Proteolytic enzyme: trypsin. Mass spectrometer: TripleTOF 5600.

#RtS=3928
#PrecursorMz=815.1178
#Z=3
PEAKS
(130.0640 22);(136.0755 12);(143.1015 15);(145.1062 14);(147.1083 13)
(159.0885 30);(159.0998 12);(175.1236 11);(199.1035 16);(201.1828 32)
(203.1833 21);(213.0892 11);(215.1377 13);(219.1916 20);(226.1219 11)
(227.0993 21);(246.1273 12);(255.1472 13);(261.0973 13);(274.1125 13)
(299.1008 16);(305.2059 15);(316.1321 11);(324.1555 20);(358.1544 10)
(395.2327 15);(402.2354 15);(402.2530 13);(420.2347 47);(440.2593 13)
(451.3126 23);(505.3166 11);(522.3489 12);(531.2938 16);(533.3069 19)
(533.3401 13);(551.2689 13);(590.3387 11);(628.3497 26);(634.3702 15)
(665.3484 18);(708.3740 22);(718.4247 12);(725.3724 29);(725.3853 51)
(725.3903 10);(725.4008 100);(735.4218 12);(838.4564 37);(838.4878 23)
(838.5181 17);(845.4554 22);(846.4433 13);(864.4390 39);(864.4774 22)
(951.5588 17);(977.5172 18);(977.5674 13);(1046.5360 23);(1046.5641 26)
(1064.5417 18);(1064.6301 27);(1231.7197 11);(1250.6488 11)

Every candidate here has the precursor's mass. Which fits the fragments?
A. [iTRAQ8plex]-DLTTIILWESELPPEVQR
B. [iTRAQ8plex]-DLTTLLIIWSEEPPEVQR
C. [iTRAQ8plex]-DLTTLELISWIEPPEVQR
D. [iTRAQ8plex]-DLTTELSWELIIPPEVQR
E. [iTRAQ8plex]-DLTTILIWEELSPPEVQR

The peptide is [iTRAQ8plex]-DLTTELSWELIIPPEVQR (D). Tally of matched b and y ions: 8 for A, 7 for B, 7 for C, 12 for D and 7 for E.

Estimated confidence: 99%
Peak annotations: 402.2530 is y3 | 531.2938 is y4 | 628.3497 is y5 | 725.3903 is y6 | 838.4878 is y7 | 951.5588 is y8 | 1064.6301 is y9 | 420.2347 is b1 | 634.3702 is b3 | 735.4218 is b4 | 864.4774 is b5 | 1250.6488 is b8 | 708.3740 is y6-NH3 | 846.4433 is b5-H2O | 1046.5641 is b7-H2O | 324.1555 is PPE internal